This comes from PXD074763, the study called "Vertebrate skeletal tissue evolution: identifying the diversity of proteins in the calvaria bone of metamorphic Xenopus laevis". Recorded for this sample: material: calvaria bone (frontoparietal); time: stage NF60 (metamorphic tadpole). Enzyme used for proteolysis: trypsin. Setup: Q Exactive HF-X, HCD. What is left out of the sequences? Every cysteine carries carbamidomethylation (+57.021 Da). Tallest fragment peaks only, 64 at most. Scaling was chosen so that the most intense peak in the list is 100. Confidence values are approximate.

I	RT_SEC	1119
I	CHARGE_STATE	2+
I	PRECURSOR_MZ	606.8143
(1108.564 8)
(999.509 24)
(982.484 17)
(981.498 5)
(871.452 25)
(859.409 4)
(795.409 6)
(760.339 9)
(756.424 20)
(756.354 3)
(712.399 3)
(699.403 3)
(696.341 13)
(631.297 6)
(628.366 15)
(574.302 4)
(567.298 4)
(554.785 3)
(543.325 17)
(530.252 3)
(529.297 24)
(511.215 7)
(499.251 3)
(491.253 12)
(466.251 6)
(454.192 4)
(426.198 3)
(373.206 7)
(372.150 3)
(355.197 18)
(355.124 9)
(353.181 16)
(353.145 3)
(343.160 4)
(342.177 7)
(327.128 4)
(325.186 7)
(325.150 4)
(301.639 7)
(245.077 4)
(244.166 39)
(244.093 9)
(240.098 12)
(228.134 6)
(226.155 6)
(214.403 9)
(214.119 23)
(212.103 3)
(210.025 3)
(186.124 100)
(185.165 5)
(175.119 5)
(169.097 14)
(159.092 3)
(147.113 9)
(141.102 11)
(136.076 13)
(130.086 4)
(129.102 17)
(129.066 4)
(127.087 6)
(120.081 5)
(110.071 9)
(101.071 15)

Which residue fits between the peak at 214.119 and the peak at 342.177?
Spacing 128.058 -> glutamine (Q), residue mass 128.059.

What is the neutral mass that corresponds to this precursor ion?
Mass (neutral) 1211.614 Da, computed as (m/z − 1.00728) × 2.

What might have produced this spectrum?
NVQDGAVGVEPK - 99%

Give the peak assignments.
a2 186.124, y2 244.166, y9 871.452, y5 529.297, y10 999.509, b2 214.119, y8 756.424, y3-H2O 355.197, y10-NH3 982.484, y1-H2O 129.102, y6 628.366, Q immonium 101.071, y10-H2O++ 491.253, y1 147.113, internal-QD 244.093, y3 373.206, b3 342.177, y2-H2O 226.155, internal-VQ 228.134, y10-H2O 981.498, internal-GA 129.066, b3-NH3 325.150, internal-VQD 343.160, y1-NH3 130.086, y7 699.403, internal-QDGA 372.150

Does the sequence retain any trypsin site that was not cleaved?
Count: 0.

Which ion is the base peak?
Ion: a2. m/z: 186.124. Corresponds to the first 2 residues (NV), charge 1+, minus CO.